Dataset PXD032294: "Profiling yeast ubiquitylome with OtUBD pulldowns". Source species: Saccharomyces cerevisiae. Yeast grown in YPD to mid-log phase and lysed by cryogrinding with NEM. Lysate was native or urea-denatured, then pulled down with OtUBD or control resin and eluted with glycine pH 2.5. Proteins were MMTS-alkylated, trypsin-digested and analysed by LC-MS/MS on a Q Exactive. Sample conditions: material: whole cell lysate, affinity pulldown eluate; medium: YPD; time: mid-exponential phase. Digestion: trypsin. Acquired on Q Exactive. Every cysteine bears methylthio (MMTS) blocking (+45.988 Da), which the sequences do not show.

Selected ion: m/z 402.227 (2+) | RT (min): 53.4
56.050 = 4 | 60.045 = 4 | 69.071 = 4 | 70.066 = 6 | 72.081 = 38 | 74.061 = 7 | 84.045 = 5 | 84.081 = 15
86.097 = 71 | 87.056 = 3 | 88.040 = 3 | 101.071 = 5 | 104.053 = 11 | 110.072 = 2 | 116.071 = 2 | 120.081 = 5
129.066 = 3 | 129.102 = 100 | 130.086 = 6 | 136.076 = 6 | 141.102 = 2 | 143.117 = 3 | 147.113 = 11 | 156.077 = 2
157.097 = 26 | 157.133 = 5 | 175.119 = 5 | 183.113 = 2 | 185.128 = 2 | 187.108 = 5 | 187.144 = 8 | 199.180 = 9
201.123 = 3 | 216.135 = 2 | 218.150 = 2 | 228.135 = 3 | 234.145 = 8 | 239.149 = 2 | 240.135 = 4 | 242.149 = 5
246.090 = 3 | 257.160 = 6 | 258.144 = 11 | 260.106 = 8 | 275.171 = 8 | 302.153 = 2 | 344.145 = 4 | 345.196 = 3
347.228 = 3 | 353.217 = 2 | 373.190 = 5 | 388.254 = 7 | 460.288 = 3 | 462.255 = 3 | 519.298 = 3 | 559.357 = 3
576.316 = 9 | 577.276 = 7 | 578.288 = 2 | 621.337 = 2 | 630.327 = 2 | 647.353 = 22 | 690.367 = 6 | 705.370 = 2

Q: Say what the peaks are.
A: 147.11 [y(1) +K], 275.17 [y(2) +Q], 388.25 [y(3) +L], 519.30 [y(4) +M], 576.32 [y(5) +G], 647.35 [y(6) +A], 157.10 [b(2) +GV], 228.14 [b(3) +A], 130.09 [y(1)-17], 257.16 [y(2)-18], 258.14 [y(2)-17], 630.33 [y(6)-17], 129.10 [a(2)], 129.07 [internal AG], 242.15 [internal LQ], 260.11 [internal AGM], 302.15 [internal GML], 373.19 [internal MLQ], 72.08 [imm(V)], 84.05 [imm(Q-17)], 84.08 [imm(K-17)], 86.10 [imm(L/I)], 101.07 [imm(Q)], 104.05 [imm(M)]

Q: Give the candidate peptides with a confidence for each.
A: GVAGMLQK (0.99)

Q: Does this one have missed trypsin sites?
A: None.

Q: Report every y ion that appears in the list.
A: y1, y2, y3, y4, y5 and y6.